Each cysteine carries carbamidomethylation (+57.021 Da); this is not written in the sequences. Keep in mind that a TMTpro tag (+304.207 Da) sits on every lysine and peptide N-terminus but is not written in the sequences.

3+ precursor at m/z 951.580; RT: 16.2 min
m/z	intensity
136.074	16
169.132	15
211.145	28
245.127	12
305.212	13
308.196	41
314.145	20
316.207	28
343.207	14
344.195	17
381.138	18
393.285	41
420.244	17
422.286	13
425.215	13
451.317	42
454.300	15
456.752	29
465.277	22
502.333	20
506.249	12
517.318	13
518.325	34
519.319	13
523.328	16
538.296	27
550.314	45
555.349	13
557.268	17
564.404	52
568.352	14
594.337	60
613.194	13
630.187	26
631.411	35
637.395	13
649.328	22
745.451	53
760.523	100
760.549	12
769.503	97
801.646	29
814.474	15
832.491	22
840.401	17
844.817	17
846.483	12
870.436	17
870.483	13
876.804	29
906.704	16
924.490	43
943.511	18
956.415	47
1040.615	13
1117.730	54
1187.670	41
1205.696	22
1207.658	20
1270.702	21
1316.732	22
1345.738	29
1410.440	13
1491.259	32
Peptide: NVLNSQNLQPPIIPLFPVIK
ID confidence: secure, 99%
PTMs: only the fixed ones
Elemental formula: C122[13C]14H224N28[15N]4O33
Matched intensity: 40%
Cleavages seen: 11 of 19
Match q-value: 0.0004
Source protein: Rap guanine nucleotide exchange factor 2 (RAPGEF2, Q9Y4G8)
Protein's organism: Homo sapiens
Ions assigned: y1 +K (451.317); y2 +I (564.404); y4 +PV (760.523); y5++ +F (454.300); y7 +PL (1117.730); y11++ (769.503); b2 +NV (518.325); b3 +L (631.411); b4 +N (745.451); b5 +S (832.491); b8 +QNL (1187.670); y6-NH3++ (502.333); b5-H2O (814.474); b6-NH3 (943.511); internal PPI (308.196); internal FPV (344.195); whole tag (305.212)

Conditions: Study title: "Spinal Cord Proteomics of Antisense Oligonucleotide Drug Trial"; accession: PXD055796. This sample is of Homo sapiens origin. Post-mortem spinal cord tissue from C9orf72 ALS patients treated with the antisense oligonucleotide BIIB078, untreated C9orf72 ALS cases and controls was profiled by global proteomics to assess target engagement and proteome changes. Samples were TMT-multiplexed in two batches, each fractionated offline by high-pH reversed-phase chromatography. Recorded for this sample: run type: fraction series; material: spinal cord tissue; extract: high-pH reversed-phase peptide fraction; fraction: 60. Proteins were cut into peptides with trypsin. Spectra were recorded on Orbitrap Astral using HCD fragmentation.